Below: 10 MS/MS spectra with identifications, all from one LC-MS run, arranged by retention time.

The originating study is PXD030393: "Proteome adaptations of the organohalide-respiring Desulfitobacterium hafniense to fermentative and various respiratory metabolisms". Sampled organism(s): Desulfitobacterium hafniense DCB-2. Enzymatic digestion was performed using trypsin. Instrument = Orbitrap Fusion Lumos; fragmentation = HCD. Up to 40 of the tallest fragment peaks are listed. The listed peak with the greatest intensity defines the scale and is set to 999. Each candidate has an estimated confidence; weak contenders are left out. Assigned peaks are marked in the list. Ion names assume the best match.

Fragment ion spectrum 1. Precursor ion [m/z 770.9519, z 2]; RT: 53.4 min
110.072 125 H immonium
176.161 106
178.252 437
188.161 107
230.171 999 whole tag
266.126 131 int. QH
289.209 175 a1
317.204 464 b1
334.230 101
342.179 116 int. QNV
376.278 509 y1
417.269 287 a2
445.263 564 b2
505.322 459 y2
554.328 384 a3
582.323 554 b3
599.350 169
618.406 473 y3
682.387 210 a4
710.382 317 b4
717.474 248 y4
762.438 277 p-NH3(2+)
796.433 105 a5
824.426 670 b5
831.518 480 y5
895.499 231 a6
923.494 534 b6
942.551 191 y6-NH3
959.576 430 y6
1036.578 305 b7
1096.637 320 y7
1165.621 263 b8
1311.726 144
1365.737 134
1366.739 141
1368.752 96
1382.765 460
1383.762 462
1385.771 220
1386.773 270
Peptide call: [+229.1629]-SQHQNVIEK[+229.1629]
Estimated probability: 0.99
Calculated mass: 1539.8775 Da
Matched intensity: 78%
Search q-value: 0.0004
Measured neutral mass: 1539.889 Da
Order taken from the database: none

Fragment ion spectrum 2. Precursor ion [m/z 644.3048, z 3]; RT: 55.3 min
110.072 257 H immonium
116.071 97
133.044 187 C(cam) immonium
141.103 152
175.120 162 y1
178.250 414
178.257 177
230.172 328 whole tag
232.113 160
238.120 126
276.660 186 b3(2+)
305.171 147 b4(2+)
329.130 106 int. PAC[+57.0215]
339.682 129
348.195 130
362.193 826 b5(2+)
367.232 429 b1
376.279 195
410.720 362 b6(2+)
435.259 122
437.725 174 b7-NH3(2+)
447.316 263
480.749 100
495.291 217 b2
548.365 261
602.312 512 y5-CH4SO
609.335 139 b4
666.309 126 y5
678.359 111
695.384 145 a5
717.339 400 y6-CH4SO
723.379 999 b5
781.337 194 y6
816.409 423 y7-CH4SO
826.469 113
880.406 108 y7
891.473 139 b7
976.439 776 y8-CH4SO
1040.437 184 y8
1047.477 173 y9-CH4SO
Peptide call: [+229.1629]-HQGGNPAC[+57.0215]VDAC[+57.0215]IM[+15.9949]R
Estimated probability: 0.99
Calculated mass: 1929.8811 Da
Matched intensity: 75%
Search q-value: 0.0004
Measured neutral mass: 1929.893 Da
Order taken from the database: A11-M14

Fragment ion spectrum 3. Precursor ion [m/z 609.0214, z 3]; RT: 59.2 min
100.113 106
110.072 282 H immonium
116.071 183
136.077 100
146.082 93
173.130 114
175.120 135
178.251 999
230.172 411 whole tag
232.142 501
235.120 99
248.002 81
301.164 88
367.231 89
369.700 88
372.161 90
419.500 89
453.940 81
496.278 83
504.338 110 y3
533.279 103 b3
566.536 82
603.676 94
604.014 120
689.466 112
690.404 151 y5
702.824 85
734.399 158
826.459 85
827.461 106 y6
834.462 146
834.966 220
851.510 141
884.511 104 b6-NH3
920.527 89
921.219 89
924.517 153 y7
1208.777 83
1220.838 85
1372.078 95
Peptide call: [+229.1629]-DTSLRVPHGEAGK[+229.1629]
Estimated probability: 0.90
Calculated mass: 1824.0259 Da
Matched intensity: 23%
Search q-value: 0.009
Measured neutral mass: 1824.042 Da
Order taken from the database: D1-S3, L4-V6, G9-E10, A11-K13

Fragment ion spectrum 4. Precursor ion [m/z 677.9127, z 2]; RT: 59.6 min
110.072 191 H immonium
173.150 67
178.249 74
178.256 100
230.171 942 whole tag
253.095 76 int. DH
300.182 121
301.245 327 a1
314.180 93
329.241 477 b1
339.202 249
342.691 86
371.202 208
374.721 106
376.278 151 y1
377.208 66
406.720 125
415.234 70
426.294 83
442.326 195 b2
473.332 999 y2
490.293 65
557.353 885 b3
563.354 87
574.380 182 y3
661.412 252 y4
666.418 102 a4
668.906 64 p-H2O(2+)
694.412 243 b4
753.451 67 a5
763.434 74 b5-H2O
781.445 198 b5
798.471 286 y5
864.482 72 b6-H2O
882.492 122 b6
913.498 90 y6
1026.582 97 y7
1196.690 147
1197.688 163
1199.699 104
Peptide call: [+229.1629]-VLDHSTPK[+229.1629]
Estimated probability: 0.99
Calculated mass: 1353.8022 Da
Matched intensity: 75%
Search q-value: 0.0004
Measured neutral mass: 1353.811 Da
Order taken from the database: none

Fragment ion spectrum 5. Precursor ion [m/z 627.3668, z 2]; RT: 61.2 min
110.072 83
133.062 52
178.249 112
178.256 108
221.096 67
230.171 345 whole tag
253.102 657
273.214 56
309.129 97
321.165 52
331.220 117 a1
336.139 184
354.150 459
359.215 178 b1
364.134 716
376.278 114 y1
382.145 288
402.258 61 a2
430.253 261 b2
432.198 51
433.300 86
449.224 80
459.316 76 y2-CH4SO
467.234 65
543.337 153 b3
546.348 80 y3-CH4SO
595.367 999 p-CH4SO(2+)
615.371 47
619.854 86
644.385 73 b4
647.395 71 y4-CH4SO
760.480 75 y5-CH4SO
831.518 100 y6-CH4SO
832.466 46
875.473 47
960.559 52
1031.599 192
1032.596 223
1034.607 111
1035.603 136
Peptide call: [+229.1629]-EALTSM[+15.9949]K[+229.1629]
Estimated probability: 0.90
Calculated mass: 1252.7103 Da
Matched intensity: 39%
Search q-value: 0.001
Measured neutral mass: 1252.719 Da
Order taken from the database: S5-M6

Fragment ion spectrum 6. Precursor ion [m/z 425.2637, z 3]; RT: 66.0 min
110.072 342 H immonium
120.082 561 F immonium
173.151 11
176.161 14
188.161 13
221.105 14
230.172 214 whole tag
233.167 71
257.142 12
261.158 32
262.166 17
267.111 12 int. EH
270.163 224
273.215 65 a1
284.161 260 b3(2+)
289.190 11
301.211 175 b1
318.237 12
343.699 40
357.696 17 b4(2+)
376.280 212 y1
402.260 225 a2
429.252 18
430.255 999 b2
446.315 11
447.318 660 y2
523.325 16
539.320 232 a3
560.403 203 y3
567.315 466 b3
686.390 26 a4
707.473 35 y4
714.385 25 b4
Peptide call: [+229.1629]-AEHFIAK[+229.1629]
Estimated probability: 0.99
Calculated mass: 1272.7596 Da
Matched intensity: 90%
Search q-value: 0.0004
Measured neutral mass: 1272.769 Da
Order taken from the database: none

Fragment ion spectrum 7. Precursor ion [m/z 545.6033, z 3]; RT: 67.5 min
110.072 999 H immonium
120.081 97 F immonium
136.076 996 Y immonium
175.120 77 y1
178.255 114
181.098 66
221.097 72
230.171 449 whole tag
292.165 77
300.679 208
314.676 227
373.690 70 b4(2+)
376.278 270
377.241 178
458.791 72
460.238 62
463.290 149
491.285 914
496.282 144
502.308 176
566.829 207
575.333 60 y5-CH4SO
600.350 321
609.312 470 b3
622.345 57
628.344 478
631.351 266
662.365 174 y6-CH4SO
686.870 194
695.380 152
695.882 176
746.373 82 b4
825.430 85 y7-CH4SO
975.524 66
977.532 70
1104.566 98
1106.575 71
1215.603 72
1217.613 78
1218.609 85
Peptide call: [+229.1629]-TYDHYSM[+15.9949]AFVR
Estimated probability: 0.90
Calculated mass: 1633.7762 Da
Matched intensity: 41%
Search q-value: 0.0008
Measured neutral mass: 1633.788 Da
Order taken from the database: T1-D3, Y5-V10

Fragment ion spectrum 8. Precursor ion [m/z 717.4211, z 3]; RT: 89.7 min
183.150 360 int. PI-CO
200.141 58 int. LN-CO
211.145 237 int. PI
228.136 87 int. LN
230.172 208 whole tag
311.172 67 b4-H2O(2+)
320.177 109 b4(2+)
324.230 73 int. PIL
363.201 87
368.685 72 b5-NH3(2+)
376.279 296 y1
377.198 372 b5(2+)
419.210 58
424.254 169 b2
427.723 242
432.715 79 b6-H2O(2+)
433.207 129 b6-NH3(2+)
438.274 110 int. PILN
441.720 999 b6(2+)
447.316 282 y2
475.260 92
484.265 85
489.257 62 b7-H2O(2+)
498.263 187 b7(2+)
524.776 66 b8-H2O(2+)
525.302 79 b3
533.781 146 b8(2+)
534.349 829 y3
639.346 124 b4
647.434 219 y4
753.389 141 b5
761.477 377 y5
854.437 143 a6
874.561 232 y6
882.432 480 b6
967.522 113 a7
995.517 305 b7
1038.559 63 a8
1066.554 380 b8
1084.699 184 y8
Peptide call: [+229.1629]-GHTNNEIAPILNISAK[+229.1629]
Estimated probability: 0.99
Calculated mass: 2149.2261 Da
Matched intensity: 93%
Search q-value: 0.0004
Measured neutral mass: 2149.241 Da
Order taken from the database: G1-H2, P9-I10

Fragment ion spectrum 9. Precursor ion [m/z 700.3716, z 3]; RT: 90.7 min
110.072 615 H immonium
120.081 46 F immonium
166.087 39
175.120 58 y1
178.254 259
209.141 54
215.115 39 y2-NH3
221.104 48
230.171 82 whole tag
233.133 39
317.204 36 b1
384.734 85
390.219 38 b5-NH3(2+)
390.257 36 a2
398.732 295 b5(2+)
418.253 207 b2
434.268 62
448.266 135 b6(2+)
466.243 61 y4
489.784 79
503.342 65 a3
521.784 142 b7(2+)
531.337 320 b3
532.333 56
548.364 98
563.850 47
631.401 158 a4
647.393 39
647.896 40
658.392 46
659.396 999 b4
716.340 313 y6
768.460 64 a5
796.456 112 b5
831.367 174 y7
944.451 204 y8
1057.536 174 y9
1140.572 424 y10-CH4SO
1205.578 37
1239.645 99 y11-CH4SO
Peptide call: [+229.1629]-STLQHVM[+15.9949]ILDSYSFGR
Estimated probability: 0.99
Calculated mass: 2098.0720 Da
Matched intensity: 83%
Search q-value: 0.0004
Measured neutral mass: 2098.093 Da
Order taken from the database: S11-Y12, S13-G15

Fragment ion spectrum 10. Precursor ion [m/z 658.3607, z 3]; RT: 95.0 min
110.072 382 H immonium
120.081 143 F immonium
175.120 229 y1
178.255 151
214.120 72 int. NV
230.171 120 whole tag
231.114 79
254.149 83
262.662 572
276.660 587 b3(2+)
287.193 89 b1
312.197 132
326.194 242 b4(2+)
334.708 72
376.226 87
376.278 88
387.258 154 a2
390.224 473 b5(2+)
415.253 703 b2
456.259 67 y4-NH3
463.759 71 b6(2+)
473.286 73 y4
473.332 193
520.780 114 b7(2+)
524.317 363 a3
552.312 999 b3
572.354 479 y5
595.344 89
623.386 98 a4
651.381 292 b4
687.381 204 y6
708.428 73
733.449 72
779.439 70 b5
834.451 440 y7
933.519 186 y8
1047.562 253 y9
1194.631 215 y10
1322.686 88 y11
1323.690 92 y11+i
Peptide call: [+229.1629]-GQHVQFNVFDVNALR
Estimated probability: 0.99
Calculated mass: 1972.0482 Da
Matched intensity: 81%
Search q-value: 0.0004
Measured neutral mass: 1972.060 Da
Order taken from the database: N12-L14